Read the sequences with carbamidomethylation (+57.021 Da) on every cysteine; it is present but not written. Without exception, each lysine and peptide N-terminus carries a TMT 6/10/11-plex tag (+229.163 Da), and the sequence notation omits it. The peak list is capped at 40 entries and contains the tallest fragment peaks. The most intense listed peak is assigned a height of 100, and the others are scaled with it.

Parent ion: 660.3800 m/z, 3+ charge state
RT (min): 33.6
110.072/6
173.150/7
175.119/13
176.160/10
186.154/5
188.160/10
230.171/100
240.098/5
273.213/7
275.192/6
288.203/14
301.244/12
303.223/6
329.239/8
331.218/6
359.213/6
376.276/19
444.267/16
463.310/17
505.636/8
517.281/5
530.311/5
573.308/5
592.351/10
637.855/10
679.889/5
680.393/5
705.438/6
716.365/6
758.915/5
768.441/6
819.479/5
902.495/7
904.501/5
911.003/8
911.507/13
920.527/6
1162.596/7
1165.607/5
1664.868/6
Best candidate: VDEKETNLESK
Estimated probability: 0.99
Not ruled out: none close
PTMs: only the fixed ones | Monoisotopic mass: 1978.1191 Da | Precursor error: -0.5 ppm | Intensity explained: 56% | Backbone bonds with an ion: 9 of 10 | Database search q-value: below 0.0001 | Organism: Mus musculus
Interpreted peaks:
110.072/6 [n/a]
173.150/7 [n/a]
175.119/13 [n/a]
176.160/10 [n/a]
186.154/5 [n/a]
188.160/10 [n/a]
230.171/100 [tag ion]
240.098/5 [n/a]
273.213/7 [n/a]
275.192/6 [n/a]
288.203/14 [n/a]
301.244/12 [a1]
303.223/6 [n/a]
329.239/8 [b1]
331.218/6 [n/a]
359.213/6 [n/a]
376.276/19 [y1]
444.267/16 [b2]
463.310/17 [y2]
505.636/8 [n/a]
517.281/5 [n/a]
530.311/5 [b5 2+]
573.308/5 [b3]
592.351/10 [y3]
637.855/10 [b7 2+]
679.889/5 [n/a]
680.393/5 [n/a]
705.438/6 [y4]
716.365/6 [n/a]
758.915/5 [b9 2+]
768.441/6 [y9 2+]
819.479/5 [y5]
902.495/7 [n/a]
904.501/5 [n/a]
911.003/8 [n/a]
911.507/13 [n/a]
920.527/6 [y6]
1162.596/7 [n/a]
1165.607/5 [n/a]
1664.868/6 [n/a]

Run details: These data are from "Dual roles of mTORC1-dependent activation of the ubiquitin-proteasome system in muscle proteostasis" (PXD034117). Organism(s): Mus musculus. The enzyme used for digestion was trypsin. Data were collected on Q Exactive HF.